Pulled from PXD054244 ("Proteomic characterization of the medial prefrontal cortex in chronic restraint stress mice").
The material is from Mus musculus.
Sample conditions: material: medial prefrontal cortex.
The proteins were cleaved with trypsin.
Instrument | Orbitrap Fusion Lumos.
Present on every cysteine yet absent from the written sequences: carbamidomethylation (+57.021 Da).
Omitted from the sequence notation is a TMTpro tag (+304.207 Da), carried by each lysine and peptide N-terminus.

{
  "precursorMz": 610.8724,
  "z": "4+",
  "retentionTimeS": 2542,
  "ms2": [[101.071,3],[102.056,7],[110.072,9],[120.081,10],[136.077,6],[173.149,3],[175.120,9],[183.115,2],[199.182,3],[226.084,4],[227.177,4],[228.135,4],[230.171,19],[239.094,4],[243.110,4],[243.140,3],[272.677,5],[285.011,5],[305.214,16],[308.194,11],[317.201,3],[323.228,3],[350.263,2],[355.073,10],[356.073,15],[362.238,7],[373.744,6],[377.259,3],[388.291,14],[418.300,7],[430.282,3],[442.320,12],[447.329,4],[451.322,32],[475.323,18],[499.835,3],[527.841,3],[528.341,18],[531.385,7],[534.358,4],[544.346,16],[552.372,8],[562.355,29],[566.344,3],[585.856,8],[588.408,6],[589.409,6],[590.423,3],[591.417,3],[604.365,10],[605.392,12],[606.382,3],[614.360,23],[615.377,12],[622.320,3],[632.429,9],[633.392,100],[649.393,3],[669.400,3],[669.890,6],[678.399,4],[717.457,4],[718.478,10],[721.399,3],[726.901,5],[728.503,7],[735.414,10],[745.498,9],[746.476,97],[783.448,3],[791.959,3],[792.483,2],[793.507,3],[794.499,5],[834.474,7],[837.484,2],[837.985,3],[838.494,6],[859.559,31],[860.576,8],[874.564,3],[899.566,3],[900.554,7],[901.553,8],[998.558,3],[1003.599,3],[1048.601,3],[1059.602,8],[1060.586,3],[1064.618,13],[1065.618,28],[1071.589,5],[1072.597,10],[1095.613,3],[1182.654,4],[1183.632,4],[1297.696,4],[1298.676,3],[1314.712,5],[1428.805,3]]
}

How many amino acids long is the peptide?
It contains 15 residues.

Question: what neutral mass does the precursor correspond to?
2439.460 Da, from (m/z − 1.00728) × 4.

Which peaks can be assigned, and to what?
y(1) 451.322
y(2) 2+ 442.320
y(3) 2+ 499.835
y(4) 2+ 528.341
b(1) 362.238
b(2) 475.323
b(3) 562.355
b(4) 633.392
b(5) 746.476
b(6) 859.559
b(3)-H2O 544.346
b(4)-H2O 615.377
a(2) 447.329
a(3) 534.358
a(5) 718.478
int LL-CO 199.182
int LL 227.177
int LN 228.135
int NQ 243.110
immonium Q 101.071
intact tag 305.214

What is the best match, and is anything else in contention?
GISALLLNQGNGDKK
ID confidence: 0.90

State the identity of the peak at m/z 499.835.
m/z 499.835 is y(3) 2+: the last 3 residues (DKK), charge 2+.

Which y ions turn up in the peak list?
y1, y2, y3 and y4.

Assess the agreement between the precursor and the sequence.
The theoretical m/z is 610.8730, which gives an error of -1.1 ppm.

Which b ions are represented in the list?
b1, b2, b3, b4, b5 and b6.